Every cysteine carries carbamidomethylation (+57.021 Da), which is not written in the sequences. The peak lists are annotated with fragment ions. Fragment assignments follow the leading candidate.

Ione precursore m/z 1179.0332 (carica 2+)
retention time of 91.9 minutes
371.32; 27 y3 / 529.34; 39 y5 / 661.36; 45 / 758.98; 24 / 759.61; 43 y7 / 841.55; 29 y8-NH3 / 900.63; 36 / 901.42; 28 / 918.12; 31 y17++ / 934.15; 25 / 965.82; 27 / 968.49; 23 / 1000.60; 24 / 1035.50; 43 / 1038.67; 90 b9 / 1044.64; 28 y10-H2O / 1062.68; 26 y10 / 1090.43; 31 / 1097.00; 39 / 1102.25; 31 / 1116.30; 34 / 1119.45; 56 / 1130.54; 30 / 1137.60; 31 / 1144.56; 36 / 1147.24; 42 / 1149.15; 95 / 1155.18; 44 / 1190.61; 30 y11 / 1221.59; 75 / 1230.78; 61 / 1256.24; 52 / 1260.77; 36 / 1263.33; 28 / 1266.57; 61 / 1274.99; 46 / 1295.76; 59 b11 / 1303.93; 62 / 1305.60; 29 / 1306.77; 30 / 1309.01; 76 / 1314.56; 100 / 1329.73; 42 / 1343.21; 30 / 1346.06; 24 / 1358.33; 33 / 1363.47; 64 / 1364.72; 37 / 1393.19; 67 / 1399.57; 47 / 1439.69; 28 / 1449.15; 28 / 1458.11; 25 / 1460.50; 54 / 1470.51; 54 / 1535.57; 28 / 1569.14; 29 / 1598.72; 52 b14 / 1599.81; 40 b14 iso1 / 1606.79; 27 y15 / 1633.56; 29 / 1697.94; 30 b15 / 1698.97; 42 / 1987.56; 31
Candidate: DEYDDLAESEQFGVVMGTVPR
Chance of being right: 0.99
Modified residues: none | Elemental formula: C101H153N25O38S | Calculated mass: 2356.0529 Da | Explained intensity: 21% | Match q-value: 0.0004 | Protein's organism: Homo sapiens | Precursor neutral mass: 2356.052 Da | Residues whose order the peaks leave open: D1-D4, D5-L6, A7-S9, F12-V14, G17-T18, V19-R21

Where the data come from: The sample was obtained from Homo sapiens. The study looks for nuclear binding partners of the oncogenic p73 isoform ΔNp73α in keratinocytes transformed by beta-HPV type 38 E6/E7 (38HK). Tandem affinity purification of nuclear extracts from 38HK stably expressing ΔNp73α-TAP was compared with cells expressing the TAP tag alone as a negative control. Nuclear extracts of about 2x10^8 38HK cells; tandem affinity purification on IgG Sepharose, TEV cleavage, then calmodulin Sepharose elution; LC-MS/MS on an LTQ Orbitrap Elite, three injections per sample. Sample details: strain: 38HK (HPV38 E6/E7-transformed keratinocytes); material: nuclear protein extract; extract: tandem affinity purification (IgG then calmodulin). The proteins were cleaved with trypsin. The mass spectrometer used was LTQ Orbitrap Elite, with CID as the fragmentation method. Fragment m/z values are accurate only to about 0.5.